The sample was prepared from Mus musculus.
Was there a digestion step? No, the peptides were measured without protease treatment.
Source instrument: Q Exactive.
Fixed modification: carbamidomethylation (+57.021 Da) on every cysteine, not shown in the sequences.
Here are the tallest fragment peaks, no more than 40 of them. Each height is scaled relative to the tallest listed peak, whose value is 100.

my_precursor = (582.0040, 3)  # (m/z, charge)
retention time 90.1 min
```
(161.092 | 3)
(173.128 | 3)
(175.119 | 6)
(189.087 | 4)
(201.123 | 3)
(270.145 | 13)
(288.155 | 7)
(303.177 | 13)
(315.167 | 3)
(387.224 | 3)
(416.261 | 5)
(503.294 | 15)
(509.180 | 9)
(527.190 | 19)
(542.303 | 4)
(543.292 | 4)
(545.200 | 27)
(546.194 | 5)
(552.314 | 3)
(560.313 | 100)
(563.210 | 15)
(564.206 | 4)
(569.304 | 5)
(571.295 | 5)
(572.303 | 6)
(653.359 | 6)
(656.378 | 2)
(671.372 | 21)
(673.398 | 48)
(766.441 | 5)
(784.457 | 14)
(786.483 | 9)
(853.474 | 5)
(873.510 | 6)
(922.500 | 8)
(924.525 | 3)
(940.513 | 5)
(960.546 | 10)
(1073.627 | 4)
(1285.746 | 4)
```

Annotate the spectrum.
y1 +R	175.119
y3 +GA	303.177
y4 +L	416.261
y5 +S	503.294
y6 +G	560.313
y7 +L	673.398
y8 +L	786.483
y9 +S	873.510
y10 +S	960.546
y11 +L	1073.627
b2 +TS	189.087
b3 +V	288.155
b4 +V	387.224
b6 +QG	572.303
b7 +V	671.372
b8 +L	784.457
y6-H2O	542.303
y6-NH3	543.292
y7-NH3	656.378
b3-H2O	270.145
b7-H2O	653.359
b8-H2O	766.441
b9-H2O	853.474
b10-H2O	940.513
a2	161.092
internal LS-CO	173.128
internal LS	201.123
internal GSLG	315.167

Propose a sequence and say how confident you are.
TSVVQGVLSSLLGSLGAR 0.99

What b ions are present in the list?
b2, b3, b4, b6, b7 and b8.